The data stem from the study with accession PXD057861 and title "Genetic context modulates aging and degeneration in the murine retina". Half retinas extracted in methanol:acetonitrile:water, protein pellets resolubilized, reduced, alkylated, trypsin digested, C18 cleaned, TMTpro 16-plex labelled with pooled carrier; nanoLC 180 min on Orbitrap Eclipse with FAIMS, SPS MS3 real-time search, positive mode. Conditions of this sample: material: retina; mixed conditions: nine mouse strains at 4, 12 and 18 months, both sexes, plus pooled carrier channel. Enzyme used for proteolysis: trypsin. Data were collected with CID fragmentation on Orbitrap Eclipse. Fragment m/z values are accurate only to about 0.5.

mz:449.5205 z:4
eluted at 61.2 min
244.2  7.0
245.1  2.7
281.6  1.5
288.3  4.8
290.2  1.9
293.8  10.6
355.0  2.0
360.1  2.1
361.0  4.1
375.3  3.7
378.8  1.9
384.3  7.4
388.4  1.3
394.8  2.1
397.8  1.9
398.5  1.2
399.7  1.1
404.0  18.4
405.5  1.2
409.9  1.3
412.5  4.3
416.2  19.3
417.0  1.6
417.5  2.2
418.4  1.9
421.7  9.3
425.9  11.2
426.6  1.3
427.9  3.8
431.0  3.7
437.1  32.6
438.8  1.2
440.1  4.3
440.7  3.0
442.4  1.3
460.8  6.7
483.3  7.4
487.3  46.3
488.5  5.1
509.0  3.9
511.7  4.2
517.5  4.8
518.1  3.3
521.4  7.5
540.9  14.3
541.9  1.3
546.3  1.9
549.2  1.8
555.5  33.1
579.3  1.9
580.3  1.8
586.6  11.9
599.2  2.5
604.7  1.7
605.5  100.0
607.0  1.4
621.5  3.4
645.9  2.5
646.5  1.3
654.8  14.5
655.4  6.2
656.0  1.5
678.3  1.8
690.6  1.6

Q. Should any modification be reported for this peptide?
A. Reportable modification: yes; a TMTpro tag on the N-terminus and a TMTpro tag on K2.

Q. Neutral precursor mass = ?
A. Computed: 1794.053 Da. Method: (m/z − 1.00728) × 4.

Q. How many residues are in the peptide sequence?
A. Residue count: 10.

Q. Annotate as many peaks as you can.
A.
m/z 288.3: y2
m/z 293.8: y5++
m/z 416.2: y3
m/z 425.9: b2++
m/z 487.3: y4
m/z 488.5: y4 isotope
m/z 540.9: b4++
m/z 586.6: y5
m/z 605.5: b5++
m/z 654.8: b6++

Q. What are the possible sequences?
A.
* (tmtpro)-LK(tmtpro)DDEVAQLR, probability 0.99

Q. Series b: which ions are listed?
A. b2, b4, b5 and b6.

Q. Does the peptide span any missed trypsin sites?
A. n = 1; after K2.